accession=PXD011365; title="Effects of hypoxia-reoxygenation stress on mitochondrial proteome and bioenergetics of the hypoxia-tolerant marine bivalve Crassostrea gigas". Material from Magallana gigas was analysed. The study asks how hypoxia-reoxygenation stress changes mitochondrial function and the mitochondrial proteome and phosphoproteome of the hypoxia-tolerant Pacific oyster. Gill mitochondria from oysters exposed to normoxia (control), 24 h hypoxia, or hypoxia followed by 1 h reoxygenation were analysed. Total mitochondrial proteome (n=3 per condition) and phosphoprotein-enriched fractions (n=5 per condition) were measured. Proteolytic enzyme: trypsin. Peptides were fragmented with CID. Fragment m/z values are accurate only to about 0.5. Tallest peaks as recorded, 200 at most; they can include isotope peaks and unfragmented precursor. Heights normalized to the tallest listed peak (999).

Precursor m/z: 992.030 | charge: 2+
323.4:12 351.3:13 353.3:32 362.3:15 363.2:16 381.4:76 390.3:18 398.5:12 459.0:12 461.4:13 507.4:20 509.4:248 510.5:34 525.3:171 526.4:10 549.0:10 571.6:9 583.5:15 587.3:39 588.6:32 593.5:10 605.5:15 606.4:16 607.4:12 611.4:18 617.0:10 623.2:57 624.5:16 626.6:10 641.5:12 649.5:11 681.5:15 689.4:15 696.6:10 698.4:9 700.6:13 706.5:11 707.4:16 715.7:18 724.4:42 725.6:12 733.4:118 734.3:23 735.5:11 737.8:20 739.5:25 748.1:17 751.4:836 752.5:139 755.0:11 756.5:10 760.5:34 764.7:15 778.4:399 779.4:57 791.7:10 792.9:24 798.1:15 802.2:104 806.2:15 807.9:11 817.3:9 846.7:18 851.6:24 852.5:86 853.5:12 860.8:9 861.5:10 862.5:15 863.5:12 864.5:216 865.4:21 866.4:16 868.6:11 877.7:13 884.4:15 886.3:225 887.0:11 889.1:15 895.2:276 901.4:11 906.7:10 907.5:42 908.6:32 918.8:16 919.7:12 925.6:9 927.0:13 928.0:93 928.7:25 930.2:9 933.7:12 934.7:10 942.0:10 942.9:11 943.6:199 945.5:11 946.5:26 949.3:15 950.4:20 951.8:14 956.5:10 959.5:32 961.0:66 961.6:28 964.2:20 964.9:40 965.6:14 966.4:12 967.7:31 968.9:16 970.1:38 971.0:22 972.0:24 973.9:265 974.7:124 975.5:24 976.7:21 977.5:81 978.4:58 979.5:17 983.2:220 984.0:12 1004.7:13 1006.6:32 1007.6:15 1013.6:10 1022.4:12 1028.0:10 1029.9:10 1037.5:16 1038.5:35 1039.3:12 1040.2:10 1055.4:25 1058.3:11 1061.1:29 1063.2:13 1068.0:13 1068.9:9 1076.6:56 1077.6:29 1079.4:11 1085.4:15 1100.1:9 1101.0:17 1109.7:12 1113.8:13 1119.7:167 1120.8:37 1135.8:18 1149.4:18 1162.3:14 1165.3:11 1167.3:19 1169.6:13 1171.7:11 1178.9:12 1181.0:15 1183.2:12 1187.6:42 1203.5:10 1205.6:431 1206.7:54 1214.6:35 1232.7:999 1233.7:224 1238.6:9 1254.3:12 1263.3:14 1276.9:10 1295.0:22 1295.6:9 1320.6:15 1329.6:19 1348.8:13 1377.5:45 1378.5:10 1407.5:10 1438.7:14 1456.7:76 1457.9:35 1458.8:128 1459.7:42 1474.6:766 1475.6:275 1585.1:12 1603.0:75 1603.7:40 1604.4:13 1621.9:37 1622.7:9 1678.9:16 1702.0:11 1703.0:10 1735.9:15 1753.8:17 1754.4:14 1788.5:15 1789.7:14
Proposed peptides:
1. PPSVKPGDEVLLPEYGGTK, 0.99
Modifications: none; Molecular formula: C90H143N21O29; Theoretical neutral mass: 1982.0361 Da; Explained intensity: 70%; Backbone bonds with an ion: 12 of 18; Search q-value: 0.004; Cleavage: one end was not made by the enzyme; Order not fixed by the main ion series: P6-D8, P13-E14, G16-K19
What each peak is:
1232.7	b(12)
751.4	y(7)
1474.6	y(14)
1205.6	y(11)
778.4	b(8)
895.2	y(17)(2+)
1475.6	y(14) iso1
509.4	b(5)
886.3	y(17)-H2O(2+)
1233.7	b(12) iso1
983.2	parent-H2O(2+)
864.5	y(8)
943.6	y(18)(2+)
525.3	y(5)
1119.7	b(11)
752.5	y(7) iso1
1458.8	b(14)
733.4	y(7)-H2O
802.2	y(15)(2+)
977.5	y(9)
381.4	b(4)
1456.7	y(14)-H2O
1603.0	y(15)
978.4	y(9) iso1
779.4	b(8) iso1
1076.6	y(10)
1206.7	y(11) iso1
1187.6	y(11)-H2O
1459.7	b(14) iso1
907.5	b(9)
1120.8	b(11) iso1
1621.9	b(15)
1457.9	y(14)-H2O iso1
1214.6	b(12)-H2O
510.5	b(5) iso1
760.5	b(8)-H2O
353.3	a(4)
959.5	y(9)-H2O
1006.6	b(10)
1077.6	y(10) iso1
851.6	y(16)(2+)
865.4	y(8) iso1
1007.6	b(10) iso1
526.4	y(5) iso1